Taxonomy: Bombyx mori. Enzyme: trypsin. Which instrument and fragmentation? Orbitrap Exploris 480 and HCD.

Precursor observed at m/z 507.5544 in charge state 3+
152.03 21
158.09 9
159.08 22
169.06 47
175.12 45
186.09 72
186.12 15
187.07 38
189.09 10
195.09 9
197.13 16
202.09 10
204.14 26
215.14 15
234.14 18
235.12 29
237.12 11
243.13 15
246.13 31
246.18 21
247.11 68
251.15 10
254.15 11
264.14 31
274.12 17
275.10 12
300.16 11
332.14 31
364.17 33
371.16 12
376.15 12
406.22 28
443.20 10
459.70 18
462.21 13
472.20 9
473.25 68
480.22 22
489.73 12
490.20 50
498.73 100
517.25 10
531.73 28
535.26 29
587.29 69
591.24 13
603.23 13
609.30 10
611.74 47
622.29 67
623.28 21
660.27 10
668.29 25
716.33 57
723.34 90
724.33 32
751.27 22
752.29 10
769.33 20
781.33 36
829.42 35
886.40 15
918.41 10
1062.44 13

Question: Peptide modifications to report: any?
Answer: Yes, list carbamidomethylation on C4, carbamidomethylation on C10 and carbamidomethylation on C12.

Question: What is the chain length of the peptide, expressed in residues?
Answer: Its length is 14 residues.

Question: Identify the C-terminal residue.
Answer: It is lysine (K).

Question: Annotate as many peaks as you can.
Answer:
y2 204.14
y3 364.17
y7 781.33
y8++ 459.70
y10++ 531.73
y11++ 611.74
y12++ 668.29
b2 186.09
y11-NH3++ 603.23
b2-NH3 169.06
a2 158.09

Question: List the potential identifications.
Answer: GQLC(+57.02)SGHGTC(+57.02)VC(+57.02)GK
Probability correct: 99%
Other possibilities: none close
Likely interfering peptide: QYTSEC(+57.02)VK (2+), giving y2 246.18, y3 406.22, y4 535.26, y5 622.29, y6 723.34, y7 886.40